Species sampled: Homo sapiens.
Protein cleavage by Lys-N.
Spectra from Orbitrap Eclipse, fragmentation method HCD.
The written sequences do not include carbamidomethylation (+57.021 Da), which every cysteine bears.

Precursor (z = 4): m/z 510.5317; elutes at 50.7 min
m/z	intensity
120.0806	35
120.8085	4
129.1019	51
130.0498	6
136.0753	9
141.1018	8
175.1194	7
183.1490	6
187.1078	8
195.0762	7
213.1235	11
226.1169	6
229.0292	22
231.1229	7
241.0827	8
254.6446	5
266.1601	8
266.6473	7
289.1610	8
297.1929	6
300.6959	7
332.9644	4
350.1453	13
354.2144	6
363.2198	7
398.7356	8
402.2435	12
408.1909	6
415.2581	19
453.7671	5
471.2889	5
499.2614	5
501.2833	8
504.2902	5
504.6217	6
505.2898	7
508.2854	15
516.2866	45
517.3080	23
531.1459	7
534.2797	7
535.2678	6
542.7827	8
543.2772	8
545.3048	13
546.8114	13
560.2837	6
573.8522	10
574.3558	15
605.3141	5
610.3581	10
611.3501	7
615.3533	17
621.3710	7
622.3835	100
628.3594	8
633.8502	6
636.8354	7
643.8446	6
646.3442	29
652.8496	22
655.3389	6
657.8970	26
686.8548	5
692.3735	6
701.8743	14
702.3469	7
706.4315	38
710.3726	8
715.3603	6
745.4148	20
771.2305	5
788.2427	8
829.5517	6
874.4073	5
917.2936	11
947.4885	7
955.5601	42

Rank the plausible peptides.
KHLEINPDHPIVETLRQ [high]

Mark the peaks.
[(517.3080, "y4"), (646.3442, "y5"), (745.4148, "y6"), (955.5601, "y8"), (546.8114, "y9++"), (652.8496, "y11++"), (266.1601, "b2"), (508.2854, "b4"), (254.6446, "b4++"), (621.3710, "b5"), (947.4885, "b8"), (542.7827, "b9++"), (130.0498, "y1-NH3"), (643.8446, "y11-H2O++"), (350.1453, "internal PDH"), (560.2837, "internal PDHPI")]